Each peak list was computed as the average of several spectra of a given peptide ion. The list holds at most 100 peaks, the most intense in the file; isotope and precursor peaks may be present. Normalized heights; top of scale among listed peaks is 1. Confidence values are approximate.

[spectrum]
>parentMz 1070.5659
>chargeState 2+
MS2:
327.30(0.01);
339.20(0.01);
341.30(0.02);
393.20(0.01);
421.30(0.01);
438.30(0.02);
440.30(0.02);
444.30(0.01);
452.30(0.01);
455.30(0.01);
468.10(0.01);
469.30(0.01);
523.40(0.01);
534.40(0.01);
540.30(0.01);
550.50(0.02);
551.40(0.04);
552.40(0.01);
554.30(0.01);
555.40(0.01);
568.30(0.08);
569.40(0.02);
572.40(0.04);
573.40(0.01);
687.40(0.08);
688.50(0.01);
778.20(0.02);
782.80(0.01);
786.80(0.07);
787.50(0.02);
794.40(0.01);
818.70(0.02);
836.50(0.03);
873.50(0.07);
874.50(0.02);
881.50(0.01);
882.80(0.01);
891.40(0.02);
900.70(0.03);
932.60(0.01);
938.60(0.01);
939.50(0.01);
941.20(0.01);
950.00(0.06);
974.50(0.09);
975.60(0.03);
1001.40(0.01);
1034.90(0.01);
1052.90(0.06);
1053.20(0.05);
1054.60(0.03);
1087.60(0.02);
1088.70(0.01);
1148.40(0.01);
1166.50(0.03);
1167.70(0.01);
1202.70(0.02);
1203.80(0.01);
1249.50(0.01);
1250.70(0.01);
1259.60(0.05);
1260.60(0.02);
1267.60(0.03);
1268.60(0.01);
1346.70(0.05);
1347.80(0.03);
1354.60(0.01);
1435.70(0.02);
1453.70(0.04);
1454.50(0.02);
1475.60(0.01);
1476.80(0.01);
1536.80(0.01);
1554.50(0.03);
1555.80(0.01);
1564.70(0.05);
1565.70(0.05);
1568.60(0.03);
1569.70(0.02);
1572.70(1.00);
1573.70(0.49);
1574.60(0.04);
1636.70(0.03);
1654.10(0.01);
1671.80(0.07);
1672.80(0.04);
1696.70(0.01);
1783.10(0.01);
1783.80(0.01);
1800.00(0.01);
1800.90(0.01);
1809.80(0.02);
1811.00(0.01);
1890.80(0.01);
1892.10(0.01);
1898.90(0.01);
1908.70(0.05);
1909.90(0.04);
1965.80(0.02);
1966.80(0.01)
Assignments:
mz,ion
1572.70,y15
1573.70,y15 iso1
974.50,y9
568.30,b5
687.40,y6
786.80,y15++
1671.80,y16
873.50,y8
950.00,y18++
1908.70,b18
1346.70,y13
1259.60,y12
572.40,y5
551.40,b5-NH3
1672.80,y16 iso1
1453.70,b14
1166.50,b11
1267.60,b12
900.70,y17++
1568.60,b15
836.50,y16++
1347.80,y13 iso1
975.60,y9 iso1
1087.60,y10
1454.50,b14 iso1
1260.60,y12 iso1
1202.70,y11
874.50,y8 iso1
569.40,b5 iso1
1569.70,b15 iso1
1167.70,b11 iso1
688.50,y6 iso1
1088.70,y10 iso1
1268.60,b12 iso1
552.40,b5-NH3 iso1
1203.80,y11 iso1
573.40,y5 iso1
First choice: LQVQVPESGDITSVDQLVGR
Est. probability: 99%
Modifications: none
Molecular formula: C91H154N26O33
Intensity explained: 72%
Backbone bonds with an ion: 13 of 19
Protein's organism: Schizosaccharomyces pombe

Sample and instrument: Material from Schizosaccharomyces pombe was analysed. Ion dissociation was performed by CID. MS2 resolution: low (0.5 m/z tolerance).